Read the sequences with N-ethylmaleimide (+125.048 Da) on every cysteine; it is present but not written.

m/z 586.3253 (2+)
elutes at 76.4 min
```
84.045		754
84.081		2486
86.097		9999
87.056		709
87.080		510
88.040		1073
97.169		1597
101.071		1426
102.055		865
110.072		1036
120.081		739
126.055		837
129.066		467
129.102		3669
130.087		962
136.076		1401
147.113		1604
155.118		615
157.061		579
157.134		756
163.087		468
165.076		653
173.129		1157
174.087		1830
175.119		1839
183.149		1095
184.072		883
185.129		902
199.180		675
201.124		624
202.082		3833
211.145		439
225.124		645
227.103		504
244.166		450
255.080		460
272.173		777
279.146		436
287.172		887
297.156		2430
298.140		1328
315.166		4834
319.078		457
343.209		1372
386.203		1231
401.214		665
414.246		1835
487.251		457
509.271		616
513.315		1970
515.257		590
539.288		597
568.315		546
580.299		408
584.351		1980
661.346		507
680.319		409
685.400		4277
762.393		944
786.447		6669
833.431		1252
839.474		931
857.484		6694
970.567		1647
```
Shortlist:
  NSLATTAVAAPR: almost certain
Modifications: none | Molecular formula: C49H86N16O17 | Theoretical neutral mass: 1170.6357 Da | Error: +0.3 ppm | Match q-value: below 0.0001 | Species: Drosophila melanogaster | Observed mass: 1170.636 Da | Stretches of unproven order: N1-S2
What each peak is:
86.097 L/I immonium
857.484 y9
786.447 y8
315.166 b3
685.400 y7
202.082 b2
297.156 b3-H2O
584.351 y6
513.315 y5
175.119 y1
414.246 y4
174.087 a2
970.567 y10
343.209 y3
298.140 b3-NH3
386.203 b4
173.129 internal SL-CO
839.474 y9-H2O
185.129 internal LA
287.172 a3
184.072 b2-H2O
272.173 y2
157.134 internal LA-CO
87.056 a1
201.124 internal SL
487.251 b5

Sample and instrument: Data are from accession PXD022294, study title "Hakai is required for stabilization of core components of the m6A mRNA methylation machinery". Sampled organism(s): Drosophila melanogaster. Conditions of this sample: strain: S2R+; material: cells; genotype: control knockdown (lacZ dsRNA). Peptides were produced with trypsin as the protease. Fragmentation was carried out by HCD, with Q Exactive Plus as the instrument.